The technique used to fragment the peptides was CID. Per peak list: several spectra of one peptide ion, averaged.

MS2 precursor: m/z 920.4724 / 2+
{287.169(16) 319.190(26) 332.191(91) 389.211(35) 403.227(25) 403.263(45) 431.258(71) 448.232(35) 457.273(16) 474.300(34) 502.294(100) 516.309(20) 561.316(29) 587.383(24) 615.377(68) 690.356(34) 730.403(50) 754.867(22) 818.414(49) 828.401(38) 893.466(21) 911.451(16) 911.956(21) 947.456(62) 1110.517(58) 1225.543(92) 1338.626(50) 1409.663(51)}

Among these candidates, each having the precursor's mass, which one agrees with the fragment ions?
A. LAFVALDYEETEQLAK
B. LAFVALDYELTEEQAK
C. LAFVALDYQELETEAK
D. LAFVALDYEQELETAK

D, namely LAFVALDYEQELETAK. Count the b and y ions that match: 14 for A, 14 for B, 15 for C and 18 for D.

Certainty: 0.99
Peaks accounted for: 319.190 -> y(3), 448.232 -> y(4), 561.316 -> y(5), 690.356 -> y(6), 818.414 -> y(7), 947.456 -> y(8), 1110.517 -> y(9), 1225.543 -> y(10), 1338.626 -> y(11), 1409.663 -> y(12), 754.867 -> y(13)++, 828.401 -> y(14)++, 332.191 -> b(3), 431.258 -> b(4), 502.294 -> b(5), 615.377 -> b(6), 730.403 -> b(7), 893.466 -> b(8), 403.263 -> a(4), 474.300 -> a(5), 587.383 -> a(6), 911.451 -> prec-H2O++, 911.956 -> prec-NH3++, 389.211 -> internal AFVA